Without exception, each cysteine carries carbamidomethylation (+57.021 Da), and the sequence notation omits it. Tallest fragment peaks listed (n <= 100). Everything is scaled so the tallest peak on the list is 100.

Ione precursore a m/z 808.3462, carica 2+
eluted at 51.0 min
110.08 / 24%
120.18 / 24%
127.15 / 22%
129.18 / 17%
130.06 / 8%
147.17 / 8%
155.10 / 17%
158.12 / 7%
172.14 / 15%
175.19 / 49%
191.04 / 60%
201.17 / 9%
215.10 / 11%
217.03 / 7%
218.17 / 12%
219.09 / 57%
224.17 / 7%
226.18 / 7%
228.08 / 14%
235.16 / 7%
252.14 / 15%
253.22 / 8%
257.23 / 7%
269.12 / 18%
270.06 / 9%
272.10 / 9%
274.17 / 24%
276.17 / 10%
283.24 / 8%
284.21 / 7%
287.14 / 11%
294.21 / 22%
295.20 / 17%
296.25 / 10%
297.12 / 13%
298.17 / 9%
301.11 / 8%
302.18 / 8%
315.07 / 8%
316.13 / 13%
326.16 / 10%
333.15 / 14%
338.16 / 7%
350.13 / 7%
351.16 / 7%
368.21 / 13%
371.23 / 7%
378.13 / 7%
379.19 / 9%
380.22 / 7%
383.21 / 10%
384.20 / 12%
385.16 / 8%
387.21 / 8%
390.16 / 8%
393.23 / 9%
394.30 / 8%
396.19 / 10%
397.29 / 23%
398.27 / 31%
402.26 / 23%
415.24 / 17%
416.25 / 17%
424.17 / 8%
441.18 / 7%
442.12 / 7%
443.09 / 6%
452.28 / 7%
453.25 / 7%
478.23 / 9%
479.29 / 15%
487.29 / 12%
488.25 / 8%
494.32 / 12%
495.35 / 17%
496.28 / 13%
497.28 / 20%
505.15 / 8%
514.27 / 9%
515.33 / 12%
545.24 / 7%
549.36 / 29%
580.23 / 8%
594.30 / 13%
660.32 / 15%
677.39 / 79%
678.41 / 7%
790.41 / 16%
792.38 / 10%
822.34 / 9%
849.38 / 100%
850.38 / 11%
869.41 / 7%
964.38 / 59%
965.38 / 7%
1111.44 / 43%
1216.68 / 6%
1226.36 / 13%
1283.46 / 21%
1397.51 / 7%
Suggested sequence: M[+15.9949]ANGDFDGDQFQVR (prob. 99%)
Chemical formula: C67H98N20O25S
Calculated monoisotopic mass: 1614.6733 Da
Precursor error: +2.8 ppm
Bond coverage: 12 of 13
Protein: Putative DNA-directed RNA polymerase beta subunit 1 (SPN3US_0023, G5DEB6)
Protein positions: 453-466
Residues the ladder does not order: M1-A2
Annotated peaks:
120.18 → imm. F
158.12 → y1-NH3
175.19 → y1
191.04 → a2
201.17 → b2-H2O
219.09 → b2
257.23 → y2-NH3
274.17 → y2
315.07 → b3-H2O
316.13 → b3-NH3
333.15 → b3
384.20 → y3-H2O
390.16 → b4
402.26 → y3
505.15 → b5
549.36 → y4
660.32 → y5-NH3
677.39 → y5
678.41 → y5 M+1
792.38 → y6
849.38 → y7
850.38 → y7 M+1
964.38 → y8
965.38 → y8 M+1
1111.44 → y9
1283.46 → y11
1397.51 → y12

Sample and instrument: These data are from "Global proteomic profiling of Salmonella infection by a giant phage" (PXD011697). The sample was sourced from Salmonella phage SPN3US. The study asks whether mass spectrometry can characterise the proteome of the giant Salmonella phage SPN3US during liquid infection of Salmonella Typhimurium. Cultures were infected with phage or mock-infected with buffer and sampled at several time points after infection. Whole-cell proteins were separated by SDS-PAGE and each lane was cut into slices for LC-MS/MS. The sample: material: cells; medium: M9CA medium with glucose. The sample was digested using trypsin. Measured on Orbitrap Fusion Lumos. Expect fragment mass errors of up to 0.5 m/z.